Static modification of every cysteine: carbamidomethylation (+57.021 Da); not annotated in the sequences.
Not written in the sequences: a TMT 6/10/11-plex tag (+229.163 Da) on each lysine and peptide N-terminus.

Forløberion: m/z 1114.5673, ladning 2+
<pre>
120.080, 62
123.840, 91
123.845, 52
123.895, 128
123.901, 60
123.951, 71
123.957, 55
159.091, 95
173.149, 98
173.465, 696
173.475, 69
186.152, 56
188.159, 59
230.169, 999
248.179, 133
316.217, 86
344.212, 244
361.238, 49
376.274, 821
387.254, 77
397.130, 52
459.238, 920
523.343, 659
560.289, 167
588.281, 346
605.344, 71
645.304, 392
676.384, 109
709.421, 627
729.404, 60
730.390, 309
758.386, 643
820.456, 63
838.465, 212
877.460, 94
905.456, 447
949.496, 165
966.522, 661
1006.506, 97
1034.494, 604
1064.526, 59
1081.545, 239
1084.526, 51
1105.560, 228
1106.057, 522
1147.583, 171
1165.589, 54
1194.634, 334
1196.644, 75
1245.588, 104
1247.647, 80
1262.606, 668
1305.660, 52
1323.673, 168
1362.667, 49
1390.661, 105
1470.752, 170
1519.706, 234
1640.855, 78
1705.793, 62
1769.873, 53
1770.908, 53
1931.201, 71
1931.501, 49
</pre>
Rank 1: NDEGLFELDQEWFK [99%]
Molecular formula: C97[13C]8H152N20[15N]2O31
Calculated mass: 2227.1203 Da
Cleavages seen: 13 of 13
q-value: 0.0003
Protein: COP9 signalosome complex subunit 6 (CTHT_0037820, G0S874)
Residues: 74-87
Observed mass: 2227.120 Da
Order not shown by the fragments: none
Peak assignments:
mz,ion
120.080,Imm-F
159.091,Imm-W
230.169,intact tag
316.217,a1
344.212,b1
376.274,y1
459.238,b2
523.343,y2
560.289,a3
588.281,b3
645.304,b4
709.421,y3
730.390,a5
758.386,b5
820.456,y4-H2O
838.465,y4
877.460,a6
905.456,b6
949.496,y5-NH3
966.522,y5
1006.506,a7
1034.494,b7
1064.526,y6-NH3
1081.545,y6
1105.560,precursor-H2O^2
1106.057,precursor-NH3^2
1147.583,b8
1194.634,y7
1245.588,b9-NH3
1262.606,b9
1305.660,y8-H2O
1323.673,y8
1362.667,a10
1390.661,b10
1470.752,y9
1519.706,b11
1640.855,y11
1705.793,b12
1769.873,y12

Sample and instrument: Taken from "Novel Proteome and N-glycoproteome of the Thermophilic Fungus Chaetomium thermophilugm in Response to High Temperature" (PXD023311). The sample was sourced from Thermochaetoides thermophila. Experimental condition: strain: CGMCC 3.17990; material: mycelium; medium: CCM medium; time: 3 days growth; temperature: 30, 50 and 55 °C mixed in one TMT set; fraction: 8. Peptides were generated by digestion with trypsin. Spectra from Q Exactive Plus, fragmentation method HCD.